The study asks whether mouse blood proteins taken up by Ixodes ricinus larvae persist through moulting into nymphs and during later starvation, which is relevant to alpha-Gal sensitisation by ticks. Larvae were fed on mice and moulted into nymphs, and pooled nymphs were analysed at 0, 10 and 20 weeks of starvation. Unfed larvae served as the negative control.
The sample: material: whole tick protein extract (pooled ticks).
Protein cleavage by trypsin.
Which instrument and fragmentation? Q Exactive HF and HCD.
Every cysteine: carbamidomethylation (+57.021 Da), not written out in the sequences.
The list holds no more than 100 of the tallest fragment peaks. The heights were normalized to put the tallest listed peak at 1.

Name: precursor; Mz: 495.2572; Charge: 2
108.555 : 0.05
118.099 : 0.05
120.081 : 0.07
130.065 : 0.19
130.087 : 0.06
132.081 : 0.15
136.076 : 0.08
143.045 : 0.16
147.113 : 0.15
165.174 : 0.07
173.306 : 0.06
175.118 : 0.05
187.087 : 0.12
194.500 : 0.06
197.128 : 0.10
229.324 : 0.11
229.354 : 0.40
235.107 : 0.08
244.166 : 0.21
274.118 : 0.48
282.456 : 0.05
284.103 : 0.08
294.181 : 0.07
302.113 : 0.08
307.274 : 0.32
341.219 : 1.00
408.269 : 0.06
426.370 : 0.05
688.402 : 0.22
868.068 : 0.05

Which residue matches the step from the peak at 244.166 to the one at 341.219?
Here the gap is 97.053, a match for proline (P) with its residue mass of 97.053.

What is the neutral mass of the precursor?
A neutral mass of 988.500 Da follows from (m/z − 1.00728) × 2.

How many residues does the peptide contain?
8 residues.

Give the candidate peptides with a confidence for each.
DWSFLPPK, 95%

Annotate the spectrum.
[(120.08, "imm F"), (130.09, "y1-NH3"), (147.11, "y1"), (235.11, "internal SF"), (244.17, "y2"), (274.12, "a2"), (284.10, "b2-H2O"), (302.11, "b2"), (341.22, "y3"), (688.40, "y6")]

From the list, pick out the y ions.
y1, y2, y3 and y6.

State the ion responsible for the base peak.
The signal at m/z 341.219 corresponds to y3, namely the last 3 residues (PPK), charge 1+.